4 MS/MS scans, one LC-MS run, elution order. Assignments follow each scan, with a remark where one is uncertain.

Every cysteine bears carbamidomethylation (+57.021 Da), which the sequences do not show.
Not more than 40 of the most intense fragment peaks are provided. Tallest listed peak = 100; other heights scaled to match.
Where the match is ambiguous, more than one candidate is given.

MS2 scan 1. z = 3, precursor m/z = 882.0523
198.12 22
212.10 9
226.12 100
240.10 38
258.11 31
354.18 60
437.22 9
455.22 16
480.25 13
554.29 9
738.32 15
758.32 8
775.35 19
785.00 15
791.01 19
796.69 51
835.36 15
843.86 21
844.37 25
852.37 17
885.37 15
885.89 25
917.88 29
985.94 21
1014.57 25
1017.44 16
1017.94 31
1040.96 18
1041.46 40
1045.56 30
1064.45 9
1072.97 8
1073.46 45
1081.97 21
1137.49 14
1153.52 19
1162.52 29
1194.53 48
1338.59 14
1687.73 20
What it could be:
1. EQPQQTVM[+15.9949]PDHSQSASHMETTMK - tentative, 60%
2. other - tentative, 40%
Precursor neutral mass: 2643.135 Da
Fragment matches: 240.10 b2-H2O+ | 258.11 b2+ | 480.25 y4+ | 835.36 y15-NH3++ | 843.86 y15++ | 844.37 y15++ M+1 | 1017.44 y18++ | 1017.94 y18++ M+1 | 1072.97 y19-NH3++

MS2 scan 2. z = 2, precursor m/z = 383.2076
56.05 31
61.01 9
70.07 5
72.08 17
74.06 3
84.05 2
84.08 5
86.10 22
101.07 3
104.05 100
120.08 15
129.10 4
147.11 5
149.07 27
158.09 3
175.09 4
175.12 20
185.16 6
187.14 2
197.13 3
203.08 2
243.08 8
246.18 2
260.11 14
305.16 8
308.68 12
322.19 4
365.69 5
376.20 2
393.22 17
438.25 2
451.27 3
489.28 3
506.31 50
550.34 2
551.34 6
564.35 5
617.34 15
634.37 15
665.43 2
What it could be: unknown
Precursor neutral mass: 764.401 Da

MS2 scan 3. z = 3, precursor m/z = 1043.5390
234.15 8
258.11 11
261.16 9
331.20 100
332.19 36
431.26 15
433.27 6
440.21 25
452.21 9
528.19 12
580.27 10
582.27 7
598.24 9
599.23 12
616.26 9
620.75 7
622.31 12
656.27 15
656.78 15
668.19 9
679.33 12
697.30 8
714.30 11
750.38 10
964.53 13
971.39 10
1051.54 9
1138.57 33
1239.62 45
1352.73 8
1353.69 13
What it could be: none found
Precursor neutral mass: 3127.595 Da
Seems to contain ions of: QETADAPEEWTAVTTFLTSSTLQSGFPSK (3+, m/z 1043.83): 234.15 y2+ | 258.11 b2+ | 331.20 y3+ | 616.26 b6+ | 750.38 y7+ | 971.39 b9+ | 1051.54 y10+ | 1138.57 y11+ | 1239.62 y12+

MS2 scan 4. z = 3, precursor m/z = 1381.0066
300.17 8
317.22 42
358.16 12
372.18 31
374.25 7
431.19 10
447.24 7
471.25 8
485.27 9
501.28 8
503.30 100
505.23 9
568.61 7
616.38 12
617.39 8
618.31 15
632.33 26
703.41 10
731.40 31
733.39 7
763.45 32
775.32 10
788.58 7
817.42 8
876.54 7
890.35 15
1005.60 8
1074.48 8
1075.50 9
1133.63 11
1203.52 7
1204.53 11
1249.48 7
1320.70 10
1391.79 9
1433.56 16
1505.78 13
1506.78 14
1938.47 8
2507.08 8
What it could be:
1. FIIEEVPGEFTQDDLAEDDVM[+15.9949]LLDAWEQIFIWIGK - good, 90%
PTMs: oxidation on M21
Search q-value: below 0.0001
Organism: Mus musculus
Precursor neutral mass: 4139.998 Da
Fragment matches: 300.17 int IW | 317.22 y3+ | 358.16 int EEV | 372.18 int IEE | 374.25 b3+ | 431.19 int PGEF | 447.24 int FIW | 485.27 b4-H2O+ | 503.30 b4+ | 616.38 y5+ | 632.33 b5+ | 703.41 a6+ | 731.40 b6+ | 763.45 y6+ | 876.54 y7+ | 1133.63 y9+ | 1505.78 y12+ | 1506.78 y12+ M+1

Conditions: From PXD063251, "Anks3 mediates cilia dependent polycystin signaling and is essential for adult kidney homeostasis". The sample was taken from Mus musculus. Sample conditions: strain: Pkd1 flox/flox; Pax8rtTA; TetOCre; material: primary kidney cell culture; extract: anti-Anks3 immunoprecipitate, 75 kDa gel band. Enzyme: trypsin. Data acquired on Q Exactive Plus.